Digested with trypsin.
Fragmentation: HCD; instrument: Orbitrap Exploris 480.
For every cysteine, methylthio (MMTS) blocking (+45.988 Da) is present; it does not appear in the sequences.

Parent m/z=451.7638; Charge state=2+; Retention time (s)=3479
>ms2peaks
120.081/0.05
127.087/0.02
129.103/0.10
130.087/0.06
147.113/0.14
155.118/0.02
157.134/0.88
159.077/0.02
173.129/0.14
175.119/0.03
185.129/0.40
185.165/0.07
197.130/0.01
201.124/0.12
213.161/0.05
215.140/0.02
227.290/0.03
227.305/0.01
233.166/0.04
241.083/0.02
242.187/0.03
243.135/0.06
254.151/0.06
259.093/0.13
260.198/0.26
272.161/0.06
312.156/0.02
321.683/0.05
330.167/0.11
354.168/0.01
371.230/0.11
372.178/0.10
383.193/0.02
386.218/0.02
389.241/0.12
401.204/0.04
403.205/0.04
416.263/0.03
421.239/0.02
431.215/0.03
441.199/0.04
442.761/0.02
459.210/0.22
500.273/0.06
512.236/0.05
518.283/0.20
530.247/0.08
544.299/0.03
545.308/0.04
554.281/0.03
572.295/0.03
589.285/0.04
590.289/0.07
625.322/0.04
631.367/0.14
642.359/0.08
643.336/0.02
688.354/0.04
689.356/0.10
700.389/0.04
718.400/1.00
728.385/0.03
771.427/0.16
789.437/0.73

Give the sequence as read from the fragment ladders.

Precursor m/z = 451.7638, charge = 2+, neutral mass = 901.513 Da.

y ions read from the C-terminal end; the starting point is water plus a proton (19.018):
y1 147.113: +128.095 = K
y2 260.198: +113.085 = L/I
y3 389.241: +129.043 = E
y5 631.367: +242.126 = a gap that may be E + L/I, or K + N (this step gives no order)
y6 718.400: +87.033 = S
y7 789.437: +71.037 = A
Between the last y ion and the whole peptide (MH+): 113.08 = L/I

Start at 1.007 (a proton) and follow the b series from the N-terminus:
b2 185.129: +184.122 = a gap that may be A + L/I (this step gives no order)
b3 272.161: +87.032 = S
b4 401.204: +129.043 = E
b6 643.336: +242.132 = a gap that may be E + L/I, or K + N (this step gives no order)
Remainder from the last b ion to MH+ minus water: 241.17 = a gap that may be K + L/I (this step gives no order)

From b 401.204, y 389.241 and the neutral mass: 113.08 = L/I

The match is the peptide IASELEIK. Its calculated mass is 901.512 Da. Telling L from I takes more than these masses.

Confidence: 0.99
Ions assigned:
129.103 y1-18
130.087 y1-17
147.113 y1
157.134 a2
159.077 internal AS
185.129 b2
215.140 internal EL-28
242.187 y2-18
243.135 internal EL
254.151 b3-18
260.198 y2
272.161 b3
312.156 internal SEL-18
330.167 internal SEL
354.168 internal ELE-18
371.230 y3-18
372.178 internal ELE
383.193 b4-18
386.218 y7-18^2+
389.241 y3
401.204 b4
442.761 parent-18^2+
459.210 internal SELE
625.322 b6-18
631.367 y5
643.336 b6
700.389 y6-18
718.400 y6
771.427 y7-18
789.437 y7